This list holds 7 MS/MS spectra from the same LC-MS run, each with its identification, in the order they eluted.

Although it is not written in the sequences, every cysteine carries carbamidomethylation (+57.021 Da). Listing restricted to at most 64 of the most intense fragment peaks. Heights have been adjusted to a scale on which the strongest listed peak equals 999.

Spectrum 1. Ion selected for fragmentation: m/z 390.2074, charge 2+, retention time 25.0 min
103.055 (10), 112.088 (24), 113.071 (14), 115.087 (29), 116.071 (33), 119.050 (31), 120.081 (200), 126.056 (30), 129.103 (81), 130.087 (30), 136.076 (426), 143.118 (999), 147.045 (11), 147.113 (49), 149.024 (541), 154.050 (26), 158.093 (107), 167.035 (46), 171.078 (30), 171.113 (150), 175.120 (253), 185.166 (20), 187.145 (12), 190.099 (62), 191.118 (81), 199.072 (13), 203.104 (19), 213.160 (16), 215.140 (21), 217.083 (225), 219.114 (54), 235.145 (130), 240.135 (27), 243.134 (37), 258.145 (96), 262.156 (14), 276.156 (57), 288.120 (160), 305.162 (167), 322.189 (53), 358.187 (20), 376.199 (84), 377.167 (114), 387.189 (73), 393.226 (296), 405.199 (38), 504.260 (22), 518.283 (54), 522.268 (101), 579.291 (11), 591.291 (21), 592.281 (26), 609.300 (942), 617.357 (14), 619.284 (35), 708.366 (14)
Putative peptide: AVSEAFR, secure
Precursor error: +3.7 ppm
Share of listed intensity explained: 67%
Backbone bonds with an ion: 6 of 6
Matched peaks: 112.09 Imm-R-NH3; 120.08 Imm-F; 143.12 a2; 158.09 y1-NH3; 171.11 b2; 175.12 y1; 191.12 int AF-CO; 199.07 int SE-H2O; 217.08 int SE; 219.11 int AF; 240.14 b3-H2O; 258.15 b3; 288.12 int SEA; 305.16 y2-NH3; 322.19 y2; 376.20 y3-NH3; 387.19 b4; 393.23 y3; 504.26 y4-H2O; 522.27 y4; 591.29 y5-H2O; 609.30 y5; 708.37 y6

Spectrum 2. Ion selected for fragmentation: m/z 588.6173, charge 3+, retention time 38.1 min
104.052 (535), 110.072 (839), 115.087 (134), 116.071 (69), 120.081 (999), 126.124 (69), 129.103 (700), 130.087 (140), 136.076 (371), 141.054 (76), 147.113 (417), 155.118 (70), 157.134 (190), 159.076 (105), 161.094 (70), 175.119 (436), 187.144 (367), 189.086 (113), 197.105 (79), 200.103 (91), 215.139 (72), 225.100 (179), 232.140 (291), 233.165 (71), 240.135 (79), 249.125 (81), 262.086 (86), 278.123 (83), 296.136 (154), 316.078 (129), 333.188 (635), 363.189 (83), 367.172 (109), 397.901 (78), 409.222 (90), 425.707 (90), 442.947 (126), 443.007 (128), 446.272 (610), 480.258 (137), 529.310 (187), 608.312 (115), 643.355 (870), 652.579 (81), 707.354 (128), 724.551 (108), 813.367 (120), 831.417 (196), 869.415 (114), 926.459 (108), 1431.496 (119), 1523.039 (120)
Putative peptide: IASHAQFNGMNM(ox)LTGR, probable; else IASHAQFNGM(ox)NMLTGR, outside chance
The doubt is over which residue is modified.
Precursor error: +3.3 ppm
Share of listed intensity explained: 68%
Backbone bonds with an ion: 10 of 15
Matched peaks (best match): 104.05 Imm-M; 110.07 Imm-H; 120.08 Imm-F; 157.13 a2; 159.08 int AS; 175.12 y1; 187.14 int LT-CO; 197.11 int SH-CO; 200.10 int AQ; 215.14 int LT; 225.10 int SH; 232.14 y2; 262.09 int NM(ox); 278.12 int ASH-H2O; 296.14 int ASH; 333.19 y3; 367.17 int ASHA; 409.22 b4; 446.27 y4; 480.26 b5; 529.31 y5-CH4SO; 608.31 b6; 643.36 y6-CH4SO; 707.35 y6; 831.42 y8-CH4SO; 869.42 b8; 926.46 b9

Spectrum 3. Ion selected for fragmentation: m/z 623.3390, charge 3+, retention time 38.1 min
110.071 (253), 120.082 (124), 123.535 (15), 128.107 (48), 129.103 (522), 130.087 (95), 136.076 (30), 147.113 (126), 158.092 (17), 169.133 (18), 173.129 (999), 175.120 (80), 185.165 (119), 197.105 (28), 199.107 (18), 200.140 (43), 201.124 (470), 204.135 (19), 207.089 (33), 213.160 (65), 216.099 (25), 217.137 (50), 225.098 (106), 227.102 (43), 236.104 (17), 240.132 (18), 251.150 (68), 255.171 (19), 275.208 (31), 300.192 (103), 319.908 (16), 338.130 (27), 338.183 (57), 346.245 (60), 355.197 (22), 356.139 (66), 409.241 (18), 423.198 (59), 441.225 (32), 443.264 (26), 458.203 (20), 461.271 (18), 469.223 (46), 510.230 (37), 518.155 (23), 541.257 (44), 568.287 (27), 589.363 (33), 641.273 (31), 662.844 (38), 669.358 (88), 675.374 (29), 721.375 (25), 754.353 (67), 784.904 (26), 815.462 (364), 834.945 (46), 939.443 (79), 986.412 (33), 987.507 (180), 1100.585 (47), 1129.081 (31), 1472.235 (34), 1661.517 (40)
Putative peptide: SLVLMSHLGDPEKDAKK, secure
Precursor error: +4.2 ppm
Share of listed intensity explained: 80%
Backbone bonds with an ion: 11 of 16
Matched peaks: 110.07 Imm-H; 129.10 y1-H2O; 130.09 y1-NH3; 147.11 y1; 173.13 a2; 185.17 int LV-CO; 197.11 int SH-CO; 199.11 int PE-CO; 200.14 int AK; 201.12 b2; 207.09 int SH-H2O; 213.16 int LV; 225.10 int SH; 227.10 int PE; 251.15 int HL; 275.21 y2; 300.19 b3; 338.13 int MSH-H2O; 338.18 int SHL; 346.25 y3; 355.20 int PEK; 356.14 int MSH; 423.20 int HLGD; 443.26 y4-H2O; 461.27 y4; 469.22 int LMSH; 541.26 int PEKDA; 589.36 y5; 662.84 y12 2+; 669.36 int PEKDAK; 784.90 y14 2+; 815.46 y7; 987.51 y9; 1100.59 y10

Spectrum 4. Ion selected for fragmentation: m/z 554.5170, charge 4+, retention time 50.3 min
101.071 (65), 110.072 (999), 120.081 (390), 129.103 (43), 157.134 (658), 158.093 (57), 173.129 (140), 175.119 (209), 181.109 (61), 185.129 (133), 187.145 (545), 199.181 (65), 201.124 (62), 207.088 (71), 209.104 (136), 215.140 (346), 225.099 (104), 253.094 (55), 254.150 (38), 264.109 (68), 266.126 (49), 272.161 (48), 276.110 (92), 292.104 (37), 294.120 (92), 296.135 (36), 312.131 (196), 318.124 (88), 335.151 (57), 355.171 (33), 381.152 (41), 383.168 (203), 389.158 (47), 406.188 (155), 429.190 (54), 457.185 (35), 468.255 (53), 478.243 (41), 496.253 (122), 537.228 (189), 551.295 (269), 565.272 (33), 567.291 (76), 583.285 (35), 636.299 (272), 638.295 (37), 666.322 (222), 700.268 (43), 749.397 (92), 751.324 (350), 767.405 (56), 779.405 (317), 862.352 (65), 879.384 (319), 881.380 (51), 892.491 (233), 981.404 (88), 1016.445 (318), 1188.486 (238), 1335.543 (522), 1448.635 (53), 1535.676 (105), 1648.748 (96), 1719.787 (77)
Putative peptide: ALSSHALSIFGDHQDVMACR, secure
Precursor error: +3.6 ppm
Share of listed intensity explained: 74%
Backbone bonds with an ion: 16 of 19
Matched peaks: 101.07 Imm-Q; 110.07 Imm-H; 120.08 Imm-F; 157.13 a2; 158.09 y1-NH3; 173.13 int LS-CO; 175.12 y1; 181.11 int HA-CO; 185.13 b2; 201.12 int LS; 207.09 int SH-H2O; 209.10 int HA; 225.10 int SH; 253.09 int DH; 254.15 b3-H2O; 266.13 int HQ; 272.16 b3; 294.12 int SSH-H2O; 296.14 int SHA; 312.13 int SSH; 318.12 y2-NH3; 335.15 y2; 381.15 int DHQ; 383.17 int SSHA; 389.16 y3-NH3; 406.19 y3; 457.19 int FGDH; 468.26 a5; 478.24 b5-H2O; 496.25 b5; 537.23 y4; 567.29 b6; 636.30 y5; 749.40 b8-H2O; 751.32 y6; 767.41 b8; 862.35 y7-NH3; 879.38 y7; 1016.45 y8; 1188.49 y10; 1335.54 y11; 1448.64 y12; 1535.68 y13; 1648.75 y14; 1719.79 y15

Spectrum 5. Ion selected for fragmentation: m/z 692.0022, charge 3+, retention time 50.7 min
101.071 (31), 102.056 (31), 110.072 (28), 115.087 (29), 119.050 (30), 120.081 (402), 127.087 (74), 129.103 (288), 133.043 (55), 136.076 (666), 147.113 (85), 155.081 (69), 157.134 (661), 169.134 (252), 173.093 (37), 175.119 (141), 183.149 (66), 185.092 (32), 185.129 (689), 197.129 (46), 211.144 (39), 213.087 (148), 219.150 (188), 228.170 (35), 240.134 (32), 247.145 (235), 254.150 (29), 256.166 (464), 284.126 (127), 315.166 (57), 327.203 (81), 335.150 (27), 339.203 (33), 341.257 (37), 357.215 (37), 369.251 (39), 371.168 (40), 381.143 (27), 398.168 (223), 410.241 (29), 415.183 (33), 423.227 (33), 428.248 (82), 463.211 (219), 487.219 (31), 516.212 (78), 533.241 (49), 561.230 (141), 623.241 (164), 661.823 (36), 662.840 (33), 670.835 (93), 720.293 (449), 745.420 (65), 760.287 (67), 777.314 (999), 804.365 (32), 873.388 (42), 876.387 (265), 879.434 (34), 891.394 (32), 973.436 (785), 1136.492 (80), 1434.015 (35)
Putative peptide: AIAIATPDANYPVGPCGACR, secure
Precursor error: +3.7 ppm
Share of listed intensity explained: 75%
Backbone bonds with an ion: 12 of 19
Matched peaks: 127.09 int GP-CO; 133.04 Imm-C(cam); 136.08 Imm-Y; 155.08 int GP; 157.13 a2; 169.13 int PV-CO; 173.09 int AT; 175.12 y1; 185.09 int PD-CO; 185.13 b2; 197.13 int PV; 213.09 int PD; 228.17 a3; 254.15 int PVG; 256.17 b3; 284.13 int PDA; 335.15 y2; 341.26 a4; 357.22 int AIAT; 369.25 b4; 398.17 int PDAN; 463.21 y4; 487.22 y9 2+; 561.23 int PDANY; 623.24 y5; 720.29 y6; 760.29 y7-NH3; 777.31 y7; 876.39 y8; 973.44 y9; 1136.49 y10

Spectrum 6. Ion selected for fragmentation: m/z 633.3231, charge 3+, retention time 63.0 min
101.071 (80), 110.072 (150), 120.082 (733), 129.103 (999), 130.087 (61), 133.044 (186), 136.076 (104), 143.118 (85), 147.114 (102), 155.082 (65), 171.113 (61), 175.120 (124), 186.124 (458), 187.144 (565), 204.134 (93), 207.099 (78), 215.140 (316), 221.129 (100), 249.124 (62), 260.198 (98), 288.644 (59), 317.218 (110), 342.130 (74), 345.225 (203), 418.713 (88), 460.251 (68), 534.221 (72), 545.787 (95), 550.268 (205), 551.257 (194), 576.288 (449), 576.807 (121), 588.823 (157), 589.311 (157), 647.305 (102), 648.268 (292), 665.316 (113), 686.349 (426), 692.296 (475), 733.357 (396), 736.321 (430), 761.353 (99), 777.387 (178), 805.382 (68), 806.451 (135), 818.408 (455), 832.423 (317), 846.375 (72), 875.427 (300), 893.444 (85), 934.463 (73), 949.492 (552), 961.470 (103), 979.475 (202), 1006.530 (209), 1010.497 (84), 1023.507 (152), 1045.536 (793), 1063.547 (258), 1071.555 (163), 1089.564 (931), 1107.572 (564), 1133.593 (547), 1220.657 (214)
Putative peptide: ILAHLEEVFCPEDLGR, probable
Precursor error: +3.7 ppm
Share of listed intensity explained: 14%
Backbone bonds with an ion: 6 of 15
Matched peaks: 110.07 Imm-H; 120.08 Imm-F; 133.04 Imm-C(cam); 175.12 y1; 345.23 y3; 460.25 y4; 686.35 y6; 806.45 b7; 846.38 y7

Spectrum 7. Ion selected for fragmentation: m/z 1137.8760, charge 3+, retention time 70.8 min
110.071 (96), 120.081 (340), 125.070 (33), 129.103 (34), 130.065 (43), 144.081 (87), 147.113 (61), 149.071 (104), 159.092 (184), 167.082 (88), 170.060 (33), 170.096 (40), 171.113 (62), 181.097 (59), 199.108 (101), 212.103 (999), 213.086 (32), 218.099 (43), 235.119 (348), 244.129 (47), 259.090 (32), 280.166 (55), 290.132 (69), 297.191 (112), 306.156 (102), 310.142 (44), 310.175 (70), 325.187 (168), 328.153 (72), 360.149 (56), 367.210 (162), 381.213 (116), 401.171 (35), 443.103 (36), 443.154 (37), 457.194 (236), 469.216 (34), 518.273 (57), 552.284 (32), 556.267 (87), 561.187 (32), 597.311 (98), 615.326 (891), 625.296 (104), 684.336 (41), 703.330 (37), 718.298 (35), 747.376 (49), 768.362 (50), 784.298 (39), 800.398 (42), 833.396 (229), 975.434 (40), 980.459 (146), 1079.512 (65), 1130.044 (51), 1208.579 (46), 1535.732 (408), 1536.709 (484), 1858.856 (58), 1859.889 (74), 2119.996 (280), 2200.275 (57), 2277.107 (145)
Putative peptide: WMGGSAQTLSGVEFTPNIPTEEVFSMPHAYK, probable
Precursor error: +3.2 ppm
Share of listed intensity explained: 45%
Backbone bonds with an ion: 11 of 30
Matched peaks: 110.07 Imm-H; 120.08 Imm-F; 129.10 y1-H2O; 147.11 y1; 159.09 Imm-W; 244.13 int SGV; 290.13 a2; 306.16 int PHA; 310.18 y2; 325.19 int PNI; 381.21 y3; 457.19 int PTEE; 469.22 int PHAY; 518.27 y4; 615.33 y5; 703.33 int PTEEVF; 718.30 b7; 768.36 y13 2+; 833.40 y7; 980.46 y8; 1208.58 y10; 1535.73 y13; 1858.86 b18-H2O; 1859.89 y16

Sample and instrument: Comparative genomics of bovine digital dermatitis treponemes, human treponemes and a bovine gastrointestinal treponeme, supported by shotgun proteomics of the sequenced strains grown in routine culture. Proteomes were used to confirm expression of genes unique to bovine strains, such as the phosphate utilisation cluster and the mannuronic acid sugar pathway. Conditions of this sample: material: cell pellet. The proteins had been digested by trypsin. For these measurements the instrument was Q Exactive.